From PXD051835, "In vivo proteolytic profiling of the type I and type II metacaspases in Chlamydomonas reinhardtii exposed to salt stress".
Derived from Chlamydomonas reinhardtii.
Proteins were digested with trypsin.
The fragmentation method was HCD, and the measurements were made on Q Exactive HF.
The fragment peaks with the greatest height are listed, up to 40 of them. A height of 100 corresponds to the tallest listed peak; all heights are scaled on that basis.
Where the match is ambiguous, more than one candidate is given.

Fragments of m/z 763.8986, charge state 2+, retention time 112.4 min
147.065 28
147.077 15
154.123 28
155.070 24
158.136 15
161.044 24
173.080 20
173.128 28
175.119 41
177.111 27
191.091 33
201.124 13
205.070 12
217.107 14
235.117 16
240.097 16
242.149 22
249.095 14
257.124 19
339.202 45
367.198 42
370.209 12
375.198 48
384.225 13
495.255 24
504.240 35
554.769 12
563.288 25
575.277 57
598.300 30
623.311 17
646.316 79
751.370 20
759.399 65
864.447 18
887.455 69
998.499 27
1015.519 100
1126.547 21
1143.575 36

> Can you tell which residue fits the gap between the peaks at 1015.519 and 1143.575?
They sit 128.056 apart, and that matches glutamine (Q) (residue mass 128.059).

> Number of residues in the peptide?
Number of residues: 14.

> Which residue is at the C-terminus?
R, that is, arginine.

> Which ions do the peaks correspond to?
* 175.119 = y1
* 375.198 = y3
* 504.240 = y4
* 575.277 = y5
* 646.316 = y6
* 759.399 = y7
* 887.455 = y8
* 1015.519 = y9
* 1143.575 = y10
* 384.225 = b4
* 998.499 = y9-17
* 1126.547 = y10-17
* 563.288 = y10-18^2
* 367.198 = b4-17
* 495.255 = b5-17
* 623.311 = b6-17
* 751.370 = b7-17
* 242.149 = internal-LQ
* 257.124 = internal-QQ
* 370.209 = internal-LQQ

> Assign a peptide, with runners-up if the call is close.
QAALQQQLAAEAER
Confidence: confident, 99%

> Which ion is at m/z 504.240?
You are looking at y4 at m/z 504.240, which corresponds to the last 4 residues (EAER), charge 1+.